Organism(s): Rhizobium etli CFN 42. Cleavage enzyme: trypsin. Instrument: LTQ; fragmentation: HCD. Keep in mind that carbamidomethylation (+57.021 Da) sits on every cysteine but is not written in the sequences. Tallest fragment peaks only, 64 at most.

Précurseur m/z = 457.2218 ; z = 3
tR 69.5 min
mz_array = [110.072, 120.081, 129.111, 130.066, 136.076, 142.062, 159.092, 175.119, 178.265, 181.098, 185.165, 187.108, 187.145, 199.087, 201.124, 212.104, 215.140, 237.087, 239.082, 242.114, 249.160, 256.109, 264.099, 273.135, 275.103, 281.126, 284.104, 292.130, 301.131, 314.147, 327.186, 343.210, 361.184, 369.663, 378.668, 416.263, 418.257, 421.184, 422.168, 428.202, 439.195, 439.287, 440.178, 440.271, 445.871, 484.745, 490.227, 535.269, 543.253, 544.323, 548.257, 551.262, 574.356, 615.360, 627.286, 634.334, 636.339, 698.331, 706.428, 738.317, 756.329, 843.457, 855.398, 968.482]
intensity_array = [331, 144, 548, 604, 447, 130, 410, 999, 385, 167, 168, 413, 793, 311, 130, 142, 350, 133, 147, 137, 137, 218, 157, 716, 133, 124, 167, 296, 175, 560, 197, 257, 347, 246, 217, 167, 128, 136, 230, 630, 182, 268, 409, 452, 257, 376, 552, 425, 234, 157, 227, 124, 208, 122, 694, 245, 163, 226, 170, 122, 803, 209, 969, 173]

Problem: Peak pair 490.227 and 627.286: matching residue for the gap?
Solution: Observed difference: 137.059. Matching residue: histidine (H). Residue mass: 137.059.

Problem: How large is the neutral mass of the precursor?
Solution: Using (m/z − 1.00728) × 3, the mass is 1368.644 Da.

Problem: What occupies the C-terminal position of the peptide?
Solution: Arginine, R.

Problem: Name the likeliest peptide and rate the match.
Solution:
1. NWTIVEHEADR (near certain)

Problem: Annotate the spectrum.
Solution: 175.119 = y1, 855.398 = y7, 756.329 = y6, 187.145 = int. TI-CO, 273.135 = a2, 627.286 = y5, 428.202 = y7²⁺, 314.147 = y5²⁺, 490.227 = y4, 535.269 = y9²⁺, 159.092 = imm W, 484.745 = y8²⁺, 215.140 = int. TI, 361.184 = y3, 110.072 = imm H, 369.663 = y6-H2O²⁺, 378.668 = y6²⁺, 301.131 = b2, 968.482 = y8, 181.098 = y3²⁺, 284.104 = b2-NH3, 738.317 = y6-H2O

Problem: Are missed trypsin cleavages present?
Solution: Missed sites: 0.

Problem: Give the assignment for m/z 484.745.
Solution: That's y8²⁺ at m/z 484.745, in other words the last 8 residues (IVEHEADR), charge 2+.

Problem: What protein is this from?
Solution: Aldose 1-epimerase (galM, Q2K308), residues 115 to 125.